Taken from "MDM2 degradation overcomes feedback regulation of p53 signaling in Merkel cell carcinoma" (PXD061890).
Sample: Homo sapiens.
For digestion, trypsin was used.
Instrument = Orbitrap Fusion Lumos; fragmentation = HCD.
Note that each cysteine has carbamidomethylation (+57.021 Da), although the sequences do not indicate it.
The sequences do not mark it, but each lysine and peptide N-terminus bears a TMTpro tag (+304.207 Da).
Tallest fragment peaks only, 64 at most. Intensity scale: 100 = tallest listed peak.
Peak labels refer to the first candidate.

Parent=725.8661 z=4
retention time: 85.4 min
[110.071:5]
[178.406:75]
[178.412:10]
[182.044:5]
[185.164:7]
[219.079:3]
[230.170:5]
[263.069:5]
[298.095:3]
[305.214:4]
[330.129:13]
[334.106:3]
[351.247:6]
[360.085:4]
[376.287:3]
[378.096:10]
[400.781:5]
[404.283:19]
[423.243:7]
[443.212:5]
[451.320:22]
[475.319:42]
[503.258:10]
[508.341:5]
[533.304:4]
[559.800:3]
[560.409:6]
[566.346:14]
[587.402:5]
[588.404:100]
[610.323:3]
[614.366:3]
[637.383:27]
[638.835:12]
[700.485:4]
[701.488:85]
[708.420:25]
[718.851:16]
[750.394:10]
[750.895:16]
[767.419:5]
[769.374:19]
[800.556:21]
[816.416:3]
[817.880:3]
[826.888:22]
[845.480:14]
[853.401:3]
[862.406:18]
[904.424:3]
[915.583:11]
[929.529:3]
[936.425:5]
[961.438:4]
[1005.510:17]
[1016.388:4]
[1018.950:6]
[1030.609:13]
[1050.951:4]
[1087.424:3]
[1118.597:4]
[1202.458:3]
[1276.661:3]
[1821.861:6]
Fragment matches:
- y(1), 451.320
- y(2), 566.346
- y(3), 637.383
- y(4), 708.420
- y(5), 845.480
- y(5)++, 423.243
- y(6), 1005.510
- y(6)++, 503.258
- y(7), 1118.597
- y(7)++, 559.800
- y(8)++, 610.323
- y(9), 1276.661
- y(9)++, 638.835
- y(10)++, 718.851
- y(11)++, 769.374
- y(12)++, 826.888
- y(13)++, 862.406
- y(16)++, 1050.951
- b(1), 404.283
- b(2), 475.319
- b(3), 588.404
- b(4), 701.488
- b(5), 800.556
- b(6), 915.583
- b(7), 1030.609
- y(12)-H2O++, 817.880
- y(13)-H2O++, 853.401
- y(16)-CH4SO++, 1018.950
- a(1), 376.287
- a(3), 560.409
- int(M[Oxidation]A), 219.079
- int(DM[Oxidation]), 263.069
- int(CH), 298.095
- int(VDD), 330.129
- int(DM[Oxidation]A), 334.106
- int(DDM[Oxidation]), 378.096
- int(LVDD), 443.212
- imm(H), 110.071
- tag ion, 305.214
Rank 1: VAILVDDM[Oxidation]ADTCGTICHAADK
Conf.: 99%
Share of listed intensity explained: 75%
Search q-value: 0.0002
Order taken from the database: none